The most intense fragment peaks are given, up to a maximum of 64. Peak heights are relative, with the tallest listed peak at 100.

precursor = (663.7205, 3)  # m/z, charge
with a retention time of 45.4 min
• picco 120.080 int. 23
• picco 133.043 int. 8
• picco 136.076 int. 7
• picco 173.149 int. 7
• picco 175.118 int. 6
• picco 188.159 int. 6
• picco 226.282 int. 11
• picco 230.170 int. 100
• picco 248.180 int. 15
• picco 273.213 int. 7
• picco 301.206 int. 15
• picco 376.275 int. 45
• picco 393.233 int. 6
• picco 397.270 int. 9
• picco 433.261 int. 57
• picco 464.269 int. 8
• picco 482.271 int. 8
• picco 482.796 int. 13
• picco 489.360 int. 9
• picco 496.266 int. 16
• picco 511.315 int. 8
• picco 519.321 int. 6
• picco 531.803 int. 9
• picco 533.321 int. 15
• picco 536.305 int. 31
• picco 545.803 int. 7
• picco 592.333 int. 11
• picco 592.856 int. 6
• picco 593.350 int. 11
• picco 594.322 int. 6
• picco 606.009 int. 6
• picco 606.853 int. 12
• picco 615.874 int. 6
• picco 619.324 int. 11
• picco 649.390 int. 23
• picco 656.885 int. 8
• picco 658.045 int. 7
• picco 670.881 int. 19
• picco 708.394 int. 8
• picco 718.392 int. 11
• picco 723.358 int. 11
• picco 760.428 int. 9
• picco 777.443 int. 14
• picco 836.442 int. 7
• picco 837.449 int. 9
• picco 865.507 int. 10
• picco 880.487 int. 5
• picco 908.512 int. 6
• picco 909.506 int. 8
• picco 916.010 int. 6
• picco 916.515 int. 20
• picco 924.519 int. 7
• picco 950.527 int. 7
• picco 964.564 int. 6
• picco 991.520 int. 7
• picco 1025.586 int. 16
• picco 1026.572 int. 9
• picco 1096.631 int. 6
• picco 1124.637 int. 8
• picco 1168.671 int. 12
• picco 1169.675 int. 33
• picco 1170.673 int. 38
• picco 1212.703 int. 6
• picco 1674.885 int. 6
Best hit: [TMT6plex]-YK[TMT6plex]DVTFQLC[Carbamidomethyl]K[TMT6plex]
Chance of being right: 99%
Could also be: none close
Modified residues: a TMT 6/10/11-plex tag on the N-terminus, a TMT 6/10/11-plex tag on K2, carbamidomethylation on C9 and a TMT 6/10/11-plex tag on K10
Formula: C83[13C]12H152N17[15N]3O23S
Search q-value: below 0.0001
From protein: Centrosomal protein of 78 kDa (CEP78, Q5JTW2)
Protein positions: 101-110
Measured neutral mass: 1988.140 Da
Order not shown by the fragments: K2-D3
Assigned peaks: 120.080 is imm F, 133.043 is imm C(cam), 136.076 is imm Y, 230.170 is whole tag, 376.275 is y1, 393.233 is b1, 433.261 is b3++, 482.796 is b4++, 533.321 is b5++, 536.305 is y2, 606.853 is b6++, 649.390 is y3, 658.045 is parent-NH3+++, 670.881 is b7++, 760.428 is y4-NH3, 777.443 is y4, 865.507 is b3, 924.519 is y5, 1124.637 is y7, 1212.703 is b6

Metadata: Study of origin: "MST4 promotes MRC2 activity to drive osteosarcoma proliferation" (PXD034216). The sample was taken from Homo sapiens. Sample conditions: strain: SaOS-2; material: osteosarcoma cells; tmt mix: MST4 overexpression and empty vector control, three replicates each. Enzyme used for proteolysis: trypsin. The mass spectrometer used was Orbitrap Fusion, with HCD as the fragmentation method.